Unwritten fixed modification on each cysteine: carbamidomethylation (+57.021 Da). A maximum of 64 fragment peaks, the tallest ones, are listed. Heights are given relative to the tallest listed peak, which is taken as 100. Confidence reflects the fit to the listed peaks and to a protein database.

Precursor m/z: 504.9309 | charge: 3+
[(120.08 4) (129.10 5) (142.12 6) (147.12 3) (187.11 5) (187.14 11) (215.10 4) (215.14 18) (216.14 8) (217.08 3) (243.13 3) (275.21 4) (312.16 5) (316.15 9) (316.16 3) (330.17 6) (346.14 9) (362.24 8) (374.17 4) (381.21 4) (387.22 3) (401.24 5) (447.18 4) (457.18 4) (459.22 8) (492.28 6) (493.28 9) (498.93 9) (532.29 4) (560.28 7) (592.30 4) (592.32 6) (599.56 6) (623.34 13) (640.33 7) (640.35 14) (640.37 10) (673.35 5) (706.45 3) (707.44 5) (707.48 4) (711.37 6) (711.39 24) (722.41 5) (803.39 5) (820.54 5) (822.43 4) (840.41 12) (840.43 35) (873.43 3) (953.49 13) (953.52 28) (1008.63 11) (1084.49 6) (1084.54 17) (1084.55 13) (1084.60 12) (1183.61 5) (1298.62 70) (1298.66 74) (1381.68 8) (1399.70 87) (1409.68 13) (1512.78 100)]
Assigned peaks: 275.21 [y2 +KK], 362.24 [y3 +S], 493.28 [y4 +M], 640.35 [y5 +F], 711.39 [y6 +A], 840.43 [y7 +E], 953.52 [y8 +L], 1084.55 [y9 +M], 1183.61 [y10 +V], 592.32 [y10²⁺], 1298.66 [y11 +D], 1399.70 [y12 +T], 215.14 [b2 +LT], 330.17 [b3 +D], 560.28 [b5 +VM], 673.35 [b6 +L], 873.43 [b8 +EA], 129.10 [y1-H2O], 822.43 [y7-H2O], 1381.68 [y12-H2O], 312.16 [b3-H2O], 187.14 [a2], 498.93 [precursor-H2O³⁺], 1512.78 [precursor], 187.11 [int DV-CO], 215.10 [int DV], 216.14 [int SK], 217.08 [int TD], 346.14 [int DVM], 120.08 [imm F]
Putative IDs:
1. LTDVMLEAFMSKK - high, 99%
Modifications: none | Molecular formula: C67H113N15O20S2 | Calculated mass: 1511.7728 Da | Intensity explained: 64% | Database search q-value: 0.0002 | From protein: Lysosome-associated membrane glycoprotein (D915_004818, A0A4E0RDE9) | Position in protein: 125-137 | Measured neutral mass: 1511.771 Da | Order not shown by the fragments: none

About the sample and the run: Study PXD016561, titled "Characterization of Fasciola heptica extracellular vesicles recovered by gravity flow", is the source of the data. Sample: Fasciola hepatica. Extracellular vesicles from 5 h adult worm excretory-secretory culture, concentrated by gravity flow dialysis (1000 kDa) and 0.2 µm filtered; in-solution trypsin digestion, C18 stage tip, nanoLC-ESI-MS/MS on Orbitrap Fusion, Mascot/Scaffold search. Proteins were subjected to digestion with trypsin.